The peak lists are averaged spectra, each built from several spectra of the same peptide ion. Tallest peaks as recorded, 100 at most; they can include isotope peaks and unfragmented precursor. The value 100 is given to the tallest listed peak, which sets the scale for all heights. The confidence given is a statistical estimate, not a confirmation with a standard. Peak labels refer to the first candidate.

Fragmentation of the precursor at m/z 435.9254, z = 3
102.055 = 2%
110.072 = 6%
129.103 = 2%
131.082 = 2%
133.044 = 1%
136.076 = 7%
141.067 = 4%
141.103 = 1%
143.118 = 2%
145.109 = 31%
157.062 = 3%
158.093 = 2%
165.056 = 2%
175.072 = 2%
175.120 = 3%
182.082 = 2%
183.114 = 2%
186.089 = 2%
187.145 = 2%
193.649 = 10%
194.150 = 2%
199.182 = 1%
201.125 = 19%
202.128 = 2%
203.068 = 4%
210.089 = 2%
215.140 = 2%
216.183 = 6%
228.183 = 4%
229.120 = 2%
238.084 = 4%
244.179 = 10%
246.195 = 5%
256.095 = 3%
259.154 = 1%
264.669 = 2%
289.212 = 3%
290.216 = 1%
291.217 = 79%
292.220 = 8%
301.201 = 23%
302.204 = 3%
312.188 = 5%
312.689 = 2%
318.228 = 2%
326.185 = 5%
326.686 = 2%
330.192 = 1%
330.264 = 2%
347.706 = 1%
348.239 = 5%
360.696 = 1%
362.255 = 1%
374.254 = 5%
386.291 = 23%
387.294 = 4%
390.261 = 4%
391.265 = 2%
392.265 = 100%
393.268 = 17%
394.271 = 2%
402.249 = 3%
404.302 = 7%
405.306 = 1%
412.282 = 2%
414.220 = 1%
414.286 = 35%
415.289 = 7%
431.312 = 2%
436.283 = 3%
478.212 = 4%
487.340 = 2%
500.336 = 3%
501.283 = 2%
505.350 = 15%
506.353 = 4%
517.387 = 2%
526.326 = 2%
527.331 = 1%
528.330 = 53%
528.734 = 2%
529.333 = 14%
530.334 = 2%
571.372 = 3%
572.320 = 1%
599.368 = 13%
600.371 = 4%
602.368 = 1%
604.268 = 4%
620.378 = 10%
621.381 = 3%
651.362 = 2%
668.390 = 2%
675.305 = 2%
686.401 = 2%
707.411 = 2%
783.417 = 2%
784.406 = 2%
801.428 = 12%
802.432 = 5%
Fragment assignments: 392.265 (y2), 291.217 (y1), 528.330 (b4), 414.286 (b3), 145.109 (tag ion), 386.291 (a3), 301.201 (b2), 201.125 (int(DI-CO)), 393.268 (y2 isotope), 505.350 (y3), 529.333 (b4 isotope), 599.368 (b5), 801.428 (b7), 244.179 (b1), 620.378 (y4), 292.220 (y1 isotope), 415.289 (b3 isotope), 216.183 (a1), 802.432 (b7 isotope), 374.254 (y2-H2O), 506.353 (y3 isotope), 387.294 (a3 isotope), 203.068 (int(SD)), 600.371 (b5 isotope), 500.336 (a4), 571.372 (a5), 621.381 (y4 isotope), 302.204 (b2 isotope), 668.390 (b6-H2O), 707.411 (y5), 229.120 (int(DI)), 784.406 (b7-NH3), 158.093 (int(NA-CO)), 215.140 (int(IT)), 186.089 (int(NA)), 175.072 (int(SD-CO)), 394.271 (y2 2nd isotope), 187.145 (int(IT-CO)), 202.128 (int(DI-CO) isotope), 783.417 (b7-H2O), 487.340 (y3-H2O), 686.401 (b6), 530.334 (b4 2nd isotope), 602.368 (y4-H2O)
Sequences that fit:
1) (itraq4)-VGINASDITK(itraq4)	99%
Elemental formula: C51[13C]6H100N14[15N]2O18 | Backbone bonds with an ion: 9 of 9 | Order not shown by the fragments: none

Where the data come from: The sample originates from Plasmodium falciparum. Method used for fragmentation: HCD.